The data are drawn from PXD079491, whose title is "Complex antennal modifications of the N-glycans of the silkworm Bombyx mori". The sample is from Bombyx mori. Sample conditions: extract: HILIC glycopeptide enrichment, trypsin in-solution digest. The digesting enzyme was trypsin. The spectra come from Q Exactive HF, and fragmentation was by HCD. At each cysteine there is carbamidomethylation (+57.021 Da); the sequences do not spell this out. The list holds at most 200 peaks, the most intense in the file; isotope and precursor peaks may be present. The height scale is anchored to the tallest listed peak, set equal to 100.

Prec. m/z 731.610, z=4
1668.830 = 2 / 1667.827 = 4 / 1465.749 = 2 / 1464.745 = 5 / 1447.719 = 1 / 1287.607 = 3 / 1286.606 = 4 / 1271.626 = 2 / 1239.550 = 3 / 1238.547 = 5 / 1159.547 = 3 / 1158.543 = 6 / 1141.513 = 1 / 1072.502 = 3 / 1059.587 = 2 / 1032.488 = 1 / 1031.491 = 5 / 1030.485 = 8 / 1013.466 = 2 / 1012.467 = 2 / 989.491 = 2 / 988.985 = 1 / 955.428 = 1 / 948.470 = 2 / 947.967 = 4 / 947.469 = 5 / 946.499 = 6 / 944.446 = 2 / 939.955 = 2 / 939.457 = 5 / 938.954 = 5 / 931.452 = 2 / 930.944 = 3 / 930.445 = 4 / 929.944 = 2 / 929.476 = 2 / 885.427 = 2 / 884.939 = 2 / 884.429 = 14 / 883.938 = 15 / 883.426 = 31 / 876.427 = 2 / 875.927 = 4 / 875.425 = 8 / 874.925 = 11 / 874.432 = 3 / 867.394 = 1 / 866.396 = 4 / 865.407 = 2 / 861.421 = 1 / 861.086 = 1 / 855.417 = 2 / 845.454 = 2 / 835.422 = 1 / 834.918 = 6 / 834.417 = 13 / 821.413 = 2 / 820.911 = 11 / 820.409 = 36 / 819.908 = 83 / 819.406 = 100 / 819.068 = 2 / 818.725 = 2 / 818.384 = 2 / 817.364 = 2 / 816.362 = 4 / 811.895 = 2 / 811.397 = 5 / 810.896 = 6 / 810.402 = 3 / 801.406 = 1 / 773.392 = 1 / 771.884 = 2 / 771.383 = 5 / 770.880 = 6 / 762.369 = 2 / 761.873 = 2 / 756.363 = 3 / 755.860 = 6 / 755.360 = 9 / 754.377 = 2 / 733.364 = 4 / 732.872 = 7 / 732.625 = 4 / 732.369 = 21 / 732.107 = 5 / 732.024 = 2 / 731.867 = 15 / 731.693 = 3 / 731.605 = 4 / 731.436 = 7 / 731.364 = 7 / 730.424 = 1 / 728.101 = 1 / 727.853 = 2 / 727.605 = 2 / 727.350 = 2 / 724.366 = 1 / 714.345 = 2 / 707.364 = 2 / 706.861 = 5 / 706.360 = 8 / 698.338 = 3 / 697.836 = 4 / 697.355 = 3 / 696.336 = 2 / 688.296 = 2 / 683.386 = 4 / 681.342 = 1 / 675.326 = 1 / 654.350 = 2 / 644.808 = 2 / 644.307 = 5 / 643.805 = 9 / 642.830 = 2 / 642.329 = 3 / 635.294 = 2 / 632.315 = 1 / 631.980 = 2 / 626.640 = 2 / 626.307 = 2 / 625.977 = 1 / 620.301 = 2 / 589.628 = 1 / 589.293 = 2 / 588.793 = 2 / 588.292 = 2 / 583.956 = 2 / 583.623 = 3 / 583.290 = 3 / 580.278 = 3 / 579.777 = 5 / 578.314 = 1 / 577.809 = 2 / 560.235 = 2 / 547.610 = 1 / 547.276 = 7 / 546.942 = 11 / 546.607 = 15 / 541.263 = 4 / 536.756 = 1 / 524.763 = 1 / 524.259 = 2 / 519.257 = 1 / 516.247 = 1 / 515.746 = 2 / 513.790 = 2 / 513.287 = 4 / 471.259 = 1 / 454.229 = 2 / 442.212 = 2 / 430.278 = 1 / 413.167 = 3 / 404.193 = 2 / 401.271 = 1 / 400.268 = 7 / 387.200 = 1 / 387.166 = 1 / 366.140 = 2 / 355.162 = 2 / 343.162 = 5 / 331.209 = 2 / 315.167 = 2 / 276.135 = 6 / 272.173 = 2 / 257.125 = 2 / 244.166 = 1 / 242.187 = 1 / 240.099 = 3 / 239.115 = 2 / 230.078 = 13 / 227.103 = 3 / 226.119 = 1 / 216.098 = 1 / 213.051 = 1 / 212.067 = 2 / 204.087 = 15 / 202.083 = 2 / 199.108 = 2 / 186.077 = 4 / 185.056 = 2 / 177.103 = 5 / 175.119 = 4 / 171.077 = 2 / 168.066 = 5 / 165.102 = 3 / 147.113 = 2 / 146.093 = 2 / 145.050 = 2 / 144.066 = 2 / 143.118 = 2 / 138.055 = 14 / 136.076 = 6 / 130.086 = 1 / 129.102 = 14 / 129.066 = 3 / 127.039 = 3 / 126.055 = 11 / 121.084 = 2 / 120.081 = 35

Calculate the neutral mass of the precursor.
By the relation M = (m/z − 1.00728) × 4, M is 2922.411 Da.

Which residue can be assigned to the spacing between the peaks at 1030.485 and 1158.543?
Here the gap is 128.058, a match for glutamine (Q) with its residue mass of 128.059.

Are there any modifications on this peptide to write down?
Modifications to report: none.

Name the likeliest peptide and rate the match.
{"DNLKPEGEFQQPEQEEWRPADRPK": "secure"}

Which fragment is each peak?
147.11 -> y_1+ | 244.17 -> y_2+ | 400.27 -> y_3+ | 683.39 -> y_6+ | 513.29 -> y_8++ | 577.81 -> y_9++ | 642.33 -> y_10++ | 706.36 -> y_11++ | 770.88 -> y_12++ | 819.41 -> y_13++ | 546.61 -> y_13+++ | 947.47 -> y_15++ | 631.98 -> y_15+++ | 818.38 -> y_20+++ | 861.09 -> y_21+++ | 230.08 -> b_2+ | 343.16 -> b_3+ | 471.26 -> b_4+ | 697.36 -> b_6+ | 754.38 -> b_7+ | 883.43 -> b_8+ | 442.21 -> b_8++ | 1030.49 -> b_9+ | 515.75 -> b_9++ | 1158.54 -> b_10+ | 579.78 -> b_10++ | 1286.61 -> b_11+ | 643.81 -> b_11++ | 129.10 -> y_1-H2O+ | 130.09 -> y_1-NH3+ | 761.87 -> y_12-H2O++ | 810.40 -> y_13-H2O++ | 810.90 -> y_13-NH3++ | 874.43 -> y_14-H2O++ | 874.93 -> y_14-NH3++ | 938.95 -> y_15-NH3++ | 212.07 -> b_2-H2O+ | 213.05 -> b_2-NH3+ | 454.23 -> b_4-NH3+ | 865.41 -> b_8-H2O+ | 866.40 -> b_8-NH3+ | 1012.47 -> b_9-H2O+ | 1141.51 -> b_10-NH3+ | 635.29 -> b_11-NH3++ | 202.08 -> a_2+ | 315.17 -> a_3+ | 727.35 -> p-NH3++++ | 731.61 -> p++++ | 199.11 -> internal PE-CO | 226.12 -> internal QP | 227.10 -> internal PE | 242.19 -> internal LK | 257.13 -> internal QQ | 276.14 -> internal FQ | 355.16 -> internal QPE | 404.19 -> internal FQQ | 413.17 -> internal PEGE | 560.24 -> internal PEGEF | 688.30 -> internal PEGEFQ | 120.08 -> immonium F | 121.08 -> immonium F isotope | 401.27 -> y_3+ isotope | 513.79 -> y_8++ isotope | 516.25 -> b_9++ isotope | 546.94 -> y_13+++ isotope | 547.28 -> y_13+++ 2nd isotope | 547.61 -> y_13+++ 3rd isotope | 578.31 -> y_9++ isotope | 580.28 -> b_10++ isotope | 632.32 -> y_15+++ isotope | 642.83 -> y_10++ isotope | 644.31 -> b_11++ isotope | 644.81 -> b_11++ 2nd isotope | 706.86 -> y_11++ isotope | 707.36 -> y_11++ 2nd isotope | 727.61 -> p-NH3++++ isotope | 727.85 -> p-NH3++++ 2nd isotope | 728.10 -> p-NH3++++ 3rd isotope | 762.37 -> y_12-H2O++ isotope | 771.38 -> y_12++ isotope | 771.88 -> y_12++ 2nd isotope | 811.40 -> y_13-NH3++ isotope | 811.90 -> y_13-NH3++ 2nd isotope | 818.73 -> y_20+++ isotope | 819.91 -> y_13++ isotope | 820.41 -> y_13++ 2nd isotope | 820.91 -> y_13++ 3rd isotope | 861.42 -> y_21+++ isotope | 867.39 -> b_8-NH3+ isotope | 875.43 -> y_14-NH3++ isotope | 875.93 -> y_14-NH3++ 2nd isotope | 876.43 -> y_14-NH3++ 3rd isotope | 884.43 -> b_8+ isotope | 885.43 -> b_8+ 2nd isotope | 939.46 -> y_15-NH3++ isotope | 939.96 -> y_15-NH3++ 2nd isotope | 947.97 -> y_15++ isotope | 948.47 -> y_15++ 2nd isotope | 1013.47 -> b_9-H2O+ isotope | 1031.49 -> b_9+ isotope | 1032.49 -> b_9+ 2nd isotope | 1159.55 -> b_10+ isotope | 1287.61 -> b_11+ isotope

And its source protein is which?
Titin (A0A8R2R2V0), residues 2058 to 2081; the same sequence is also encoded elsewhere (other genes: 1).

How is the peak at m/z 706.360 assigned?
What appears at m/z 706.360 is y_11++, namely the last 11 residues (QEEWRPADRPK), charge 2+.